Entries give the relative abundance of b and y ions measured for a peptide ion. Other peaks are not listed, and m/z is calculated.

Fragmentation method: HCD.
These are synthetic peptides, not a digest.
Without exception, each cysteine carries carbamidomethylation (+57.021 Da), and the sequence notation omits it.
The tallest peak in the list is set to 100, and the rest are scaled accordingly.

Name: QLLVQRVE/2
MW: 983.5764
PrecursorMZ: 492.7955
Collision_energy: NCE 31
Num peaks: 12
148.060 14 y1
242.150 24 b2
247.129 3 y2
315.682 9 y5^2
355.234 13 b3
372.224 4 y6^2
403.230 25 y3
419.269 4 b7^2
531.289 98 y4
630.357 82 y5
743.441 100 y6
856.525 7 y7

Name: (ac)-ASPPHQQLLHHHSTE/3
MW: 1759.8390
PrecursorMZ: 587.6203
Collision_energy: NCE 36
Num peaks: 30
148.060 67 y1
201.087 39 b2
249.108 61 y2
298.140 5 b3
336.140 8 y3
374.162 11 y6^2
430.704 4 y7^2
451.230 5 b8^2
473.199 100 y4
487.246 4 y8^2
532.251 6 b5
610.258 63 y5
615.305 9 y10^2
644.831 4 b11^2
660.310 10 b6
683.834 47 y11^2
732.361 79 y12^2
747.317 41 y6
780.887 42 y13^2
788.369 22 b7
824.403 10 y14^2
860.401 20 y7
901.453 15 b8
973.485 17 y8
1014.537 7 b9
1101.544 7 y9
1151.596 5 b10
1229.602 9 y10
1366.661 4 y11
1463.714 3 y12

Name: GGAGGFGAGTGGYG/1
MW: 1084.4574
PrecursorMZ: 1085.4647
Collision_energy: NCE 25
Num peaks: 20
239.103 2 y2
300.130 3 b5
353.146 4 y4
447.199 10 b6
454.193 5 y5
504.220 7 b7
511.215 30 y6
575.257 48 b8
582.252 36 y7
632.279 21 b9
639.273 100 y8
733.326 40 b10
786.342 33 y9
790.348 20 b11
843.363 20 y10
847.369 27 b12
900.385 32 y11
971.422 14 y12
1010.433 67 b13
1028.443 4 y13

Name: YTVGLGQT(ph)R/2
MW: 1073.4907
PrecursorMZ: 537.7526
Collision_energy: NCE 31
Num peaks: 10
175.119 20 y1
265.118 46 b2
327.652 4 y5^2
405.697 9 y7^2
421.208 8 b4
541.213 45 y4
654.297 18 y5
711.319 100 y6
810.387 62 y7
911.435 19 y8

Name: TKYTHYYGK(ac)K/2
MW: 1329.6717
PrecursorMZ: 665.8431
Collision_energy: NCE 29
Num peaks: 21
147.113 21 y1
230.150 47 b2
317.218 11 y2
374.240 25 y3
393.213 29 b3
419.216 13 y6^2
469.740 6 y7^2
494.261 9 b4
537.303 35 y4
551.272 38 y8^2
592.790 11 b9^2
615.319 26 y9^2
631.320 13 b5
700.366 41 y5
794.383 11 b6
837.425 46 y6
938.473 58 y7
957.446 9 b7
1014.468 4 b8
1101.536 100 y8
1184.573 15 b9

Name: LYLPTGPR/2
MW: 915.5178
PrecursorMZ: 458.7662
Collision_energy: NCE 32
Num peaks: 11
175.119 3 y1
264.150 23 y5^2
272.172 1 y2
277.155 43 b2
320.692 3 y6^2
329.193 4 y3
390.239 1 b3
430.241 10 y4
527.294 100 y5
640.378 35 y6
803.441 10 y7

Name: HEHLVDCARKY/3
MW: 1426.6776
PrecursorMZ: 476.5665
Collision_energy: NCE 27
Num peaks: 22
182.081 42 y1
259.130 31 b4^2
267.109 38 b2
308.664 27 b5^2
349.176 50 y5^2
366.177 42 b6^2
404.168 35 b3
406.690 19 y6^2
456.224 23 y7^2
512.766 15 y8^2
517.252 54 b4
537.314 15 y4
559.762 8 b9^2
581.295 81 y9^2
616.320 15 b5
623.809 35 b10^2
645.817 54 y10^2
697.345 38 y5
731.347 19 b6
812.372 100 y6
911.440 27 y7
1024.524 8 y8

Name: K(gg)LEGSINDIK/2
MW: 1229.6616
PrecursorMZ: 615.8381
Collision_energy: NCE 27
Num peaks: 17
147.113 14 y1
260.197 30 y2
356.229 27 b2
375.224 4 y3
485.272 27 b3
489.267 9 y4
542.293 3 b4
602.351 5 y5
629.325 4 b5
689.383 6 y6
742.409 6 b6
746.404 46 y7
856.452 3 b7
875.447 100 y8
971.479 28 b8
988.531 23 y9
1084.563 10 b9